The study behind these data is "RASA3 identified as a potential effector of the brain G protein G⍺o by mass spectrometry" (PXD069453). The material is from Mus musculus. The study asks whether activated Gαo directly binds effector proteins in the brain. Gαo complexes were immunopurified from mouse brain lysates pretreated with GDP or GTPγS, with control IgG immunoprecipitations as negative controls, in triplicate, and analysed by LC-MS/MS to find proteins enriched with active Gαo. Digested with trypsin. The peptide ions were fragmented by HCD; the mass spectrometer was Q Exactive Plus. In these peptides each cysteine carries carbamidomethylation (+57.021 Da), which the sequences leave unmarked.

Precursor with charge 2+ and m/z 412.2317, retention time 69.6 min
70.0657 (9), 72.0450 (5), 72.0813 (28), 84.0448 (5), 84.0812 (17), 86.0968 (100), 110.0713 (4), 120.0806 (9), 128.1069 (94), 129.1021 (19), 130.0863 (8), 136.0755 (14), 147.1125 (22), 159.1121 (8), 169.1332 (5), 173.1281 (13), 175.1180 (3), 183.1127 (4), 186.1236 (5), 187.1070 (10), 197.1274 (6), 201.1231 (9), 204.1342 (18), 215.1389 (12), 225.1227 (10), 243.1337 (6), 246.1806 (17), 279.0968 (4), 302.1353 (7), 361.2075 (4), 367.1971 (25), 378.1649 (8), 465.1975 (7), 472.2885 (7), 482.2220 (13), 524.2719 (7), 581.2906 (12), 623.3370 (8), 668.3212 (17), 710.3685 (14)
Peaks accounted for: 147.1125 y1 +K, 246.1806 y2 +V, 361.2075 y3 +D, 524.2719 y4 +Y, 623.3370 y5 +V, 710.3685 y6 +S, 201.1231 b2 +LS, 129.1021 y1-H2O, 130.0863 y1-NH3, 183.1127 b2-H2O, 173.1281 a2, 159.1121 int SV-CO, 187.1070 int SV, 279.0968 int YD, 378.1649 int VYD, 465.1975 int SVYD, 72.0813 imm. V, 84.0812 imm. K-NH3, 86.0968 imm. L/I, 136.0755 imm. Y
First choice: LSVYDVK
Reliability: 99%
Other contenders: none close
Molecular formula: C38H62N8O12
Monoisotopic mass: 822.4487 Da
Error: +0.2 ppm
Intensity explained: 54%
Cleavages seen: 6 of 6
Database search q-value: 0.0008
Source protein: Inositol polyphosphate-4-phosphatase type I A (Inpp4a, Q9EPW0)
Location: 117-123
Measured neutral mass: 822.449 Da